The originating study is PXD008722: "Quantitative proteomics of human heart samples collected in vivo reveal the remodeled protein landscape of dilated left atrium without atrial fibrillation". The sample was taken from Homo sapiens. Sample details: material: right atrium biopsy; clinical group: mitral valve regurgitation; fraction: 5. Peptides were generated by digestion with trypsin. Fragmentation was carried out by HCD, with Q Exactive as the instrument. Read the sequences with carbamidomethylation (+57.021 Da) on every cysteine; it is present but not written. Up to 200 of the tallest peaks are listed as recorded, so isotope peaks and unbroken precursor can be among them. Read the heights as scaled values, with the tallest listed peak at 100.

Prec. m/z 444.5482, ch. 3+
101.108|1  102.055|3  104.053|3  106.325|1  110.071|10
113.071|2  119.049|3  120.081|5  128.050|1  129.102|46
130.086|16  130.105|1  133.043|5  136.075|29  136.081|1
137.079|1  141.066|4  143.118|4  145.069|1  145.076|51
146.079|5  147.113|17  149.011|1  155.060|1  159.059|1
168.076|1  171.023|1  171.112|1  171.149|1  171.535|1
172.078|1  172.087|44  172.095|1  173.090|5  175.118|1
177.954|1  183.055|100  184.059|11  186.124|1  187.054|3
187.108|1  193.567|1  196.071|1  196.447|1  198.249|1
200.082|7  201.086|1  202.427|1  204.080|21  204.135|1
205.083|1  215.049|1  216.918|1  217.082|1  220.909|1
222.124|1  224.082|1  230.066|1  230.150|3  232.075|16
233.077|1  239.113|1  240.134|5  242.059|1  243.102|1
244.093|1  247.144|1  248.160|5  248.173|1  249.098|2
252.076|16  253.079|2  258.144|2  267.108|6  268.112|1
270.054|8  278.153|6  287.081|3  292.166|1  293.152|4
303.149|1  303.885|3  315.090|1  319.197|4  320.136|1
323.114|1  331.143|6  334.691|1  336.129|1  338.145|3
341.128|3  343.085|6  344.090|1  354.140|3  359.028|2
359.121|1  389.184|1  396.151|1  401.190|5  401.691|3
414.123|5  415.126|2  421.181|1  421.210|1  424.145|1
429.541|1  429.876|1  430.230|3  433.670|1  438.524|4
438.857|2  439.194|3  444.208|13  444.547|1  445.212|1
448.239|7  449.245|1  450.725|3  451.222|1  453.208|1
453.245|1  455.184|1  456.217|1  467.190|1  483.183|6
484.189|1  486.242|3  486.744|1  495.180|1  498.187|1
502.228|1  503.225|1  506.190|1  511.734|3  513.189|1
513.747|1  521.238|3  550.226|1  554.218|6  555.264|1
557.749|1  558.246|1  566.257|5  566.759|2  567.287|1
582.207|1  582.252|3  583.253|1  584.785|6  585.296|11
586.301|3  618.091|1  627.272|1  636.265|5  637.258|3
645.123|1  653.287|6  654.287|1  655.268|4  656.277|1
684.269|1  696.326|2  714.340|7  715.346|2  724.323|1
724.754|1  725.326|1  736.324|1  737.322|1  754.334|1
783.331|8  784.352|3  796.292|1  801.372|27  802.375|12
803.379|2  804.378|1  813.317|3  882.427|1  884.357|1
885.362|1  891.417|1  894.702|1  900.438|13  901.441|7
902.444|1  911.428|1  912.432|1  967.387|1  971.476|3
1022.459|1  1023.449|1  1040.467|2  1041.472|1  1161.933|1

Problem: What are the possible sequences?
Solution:
#1 YKEKFDNEMK - firm

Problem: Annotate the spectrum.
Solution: imm. K = 101.108; imm. E = 102.055; imm. M = 104.053; imm. F = 120.081; y1-H2O = 129.102; y1-NH3 = 130.086; y1-H2O iso1 = 130.105; imm. Y = 136.075; imm. Y iso1 = 137.079; y1 = 147.113; y2 = 278.153; b2 = 292.166; y3-H2O = 389.184; b3 = 421.210; precursor(3+) = 444.547; y7(2+) = 456.217; y4-H2O = 503.225; y8-H2O(2+) = 511.734; y4 = 521.238; y9(2+) = 584.785; y5 = 636.265; y6 = 783.331; y7 = 911.428; y7 iso1 = 912.432; y8-H2O = 1022.459; y8-NH3 = 1023.449; y8 = 1040.467; y8 iso1 = 1041.472

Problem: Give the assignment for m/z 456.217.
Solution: At m/z 456.217 the ion is y7(2+), which denotes the last 7 residues (KFDNEMK), charge 2+.

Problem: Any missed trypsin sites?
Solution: Yes: after K2 and K4 (2 in all).

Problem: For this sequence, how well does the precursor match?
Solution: The error is 0.0 ppm relative to the theoretical m/z of 444.5482.